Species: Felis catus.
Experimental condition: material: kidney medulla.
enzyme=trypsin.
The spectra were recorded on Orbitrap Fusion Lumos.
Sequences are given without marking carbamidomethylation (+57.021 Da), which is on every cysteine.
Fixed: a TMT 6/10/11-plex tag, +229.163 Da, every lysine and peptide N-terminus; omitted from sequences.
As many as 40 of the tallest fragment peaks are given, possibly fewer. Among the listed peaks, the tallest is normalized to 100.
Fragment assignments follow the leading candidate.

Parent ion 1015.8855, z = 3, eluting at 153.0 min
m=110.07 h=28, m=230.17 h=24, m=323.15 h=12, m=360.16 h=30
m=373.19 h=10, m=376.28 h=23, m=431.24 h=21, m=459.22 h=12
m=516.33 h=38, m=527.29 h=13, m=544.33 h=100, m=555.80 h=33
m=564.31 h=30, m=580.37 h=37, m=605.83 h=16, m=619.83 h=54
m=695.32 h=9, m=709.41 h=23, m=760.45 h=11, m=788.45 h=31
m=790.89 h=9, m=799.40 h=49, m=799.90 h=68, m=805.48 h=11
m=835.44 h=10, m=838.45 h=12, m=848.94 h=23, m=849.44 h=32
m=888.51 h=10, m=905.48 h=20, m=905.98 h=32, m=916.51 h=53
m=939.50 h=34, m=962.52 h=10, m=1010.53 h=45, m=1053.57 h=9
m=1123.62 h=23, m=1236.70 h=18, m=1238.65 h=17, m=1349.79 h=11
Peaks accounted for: y1 (376.28); y3 (580.37); y4 (709.41); y5 (838.45); y6 (939.50); y7 (1010.53); y8 (1123.62); y9 (1236.70); y10 (1349.79); b3 (431.24); b4 (544.33); b6 (788.45); b7 (916.51); b8 (1053.57); b8++ (527.29); b9++ (555.80); b10 (1238.65); b10++ (619.83); b13++ (799.40); b14++ (848.94); b15++ (905.48); b13-NH3++ (790.89); a4 (516.33); a6 (760.45); a7 (888.51); int. QHG (323.15); int. PFD (360.16); int. PFQ (373.19); int. PFDV (459.22); int. PFQHGQ (695.32); imm. H (110.07); intact tag (230.17); b13++ M+1 (799.90); b14++ M+1 (849.44); b15++ M+1 (905.98)
Candidates:
#1 GSGIPFQHGQPFDVLLIATEEGFK	99%
Mods: only the fixed ones | Monoisotopic mass: 3044.6377 Da | Error: -1.0 ppm | Share of listed intensity explained: 93% | Bonds covered: 17 of 23 | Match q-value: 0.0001 | From protein: Galectin (A0ABI8AAP9) | Species: Felis catus | Order not fixed by the main ion series: G1-G3, P5-F6, P11-D13, G22-F23